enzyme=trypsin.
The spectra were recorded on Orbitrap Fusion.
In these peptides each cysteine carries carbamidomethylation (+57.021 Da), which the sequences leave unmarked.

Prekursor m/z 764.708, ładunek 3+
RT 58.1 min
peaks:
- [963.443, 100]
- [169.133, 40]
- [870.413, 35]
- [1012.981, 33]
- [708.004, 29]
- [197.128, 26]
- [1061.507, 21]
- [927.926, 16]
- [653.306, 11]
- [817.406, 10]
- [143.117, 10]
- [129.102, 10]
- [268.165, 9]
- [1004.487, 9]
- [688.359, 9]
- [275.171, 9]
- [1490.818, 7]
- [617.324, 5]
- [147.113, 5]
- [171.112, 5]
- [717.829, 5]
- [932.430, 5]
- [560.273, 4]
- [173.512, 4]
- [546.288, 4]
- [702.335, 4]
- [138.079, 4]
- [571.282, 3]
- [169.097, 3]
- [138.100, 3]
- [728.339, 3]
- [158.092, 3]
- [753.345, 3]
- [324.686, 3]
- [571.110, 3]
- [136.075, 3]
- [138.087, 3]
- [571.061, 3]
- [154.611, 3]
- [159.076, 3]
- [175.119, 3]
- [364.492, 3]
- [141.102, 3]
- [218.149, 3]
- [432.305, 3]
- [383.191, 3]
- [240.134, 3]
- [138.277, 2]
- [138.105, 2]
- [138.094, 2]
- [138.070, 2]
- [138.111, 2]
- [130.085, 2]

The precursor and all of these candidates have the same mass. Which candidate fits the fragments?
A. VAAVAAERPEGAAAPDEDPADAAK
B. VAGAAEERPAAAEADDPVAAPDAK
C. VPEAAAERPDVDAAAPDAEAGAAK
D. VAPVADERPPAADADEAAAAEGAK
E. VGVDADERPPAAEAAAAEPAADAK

D, VAPVADERPPAADADEAAAAEGAK. Looking at matched b and y ions, we get 4 for A, 4 for B, 5 for C, 15 for D and 2 for E.

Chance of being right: 99%
Interpreted peaks: {"y1-H2O": 129.10, "y1-NH3": 130.09, "AP-CO internal": 141.10, "a2": 143.12, "y1": 147.11, "AP internal": 169.10, "PV-CO internal": 169.13, "b2": 171.11, "PV internal": 197.13, "y2": 218.15, "PAA internal": 240.13, "b3": 268.17, "y3": 275.17, "PVAD internal": 383.19, "y6": 546.29, "y7": 617.32, "y8": 688.36, "y22+++": 708.00, "y9": 817.41, "y18++": 870.41, "y19++": 927.93, "y10": 932.43, "y20++": 963.44, "y21++": 1012.98, "y22++": 1061.51}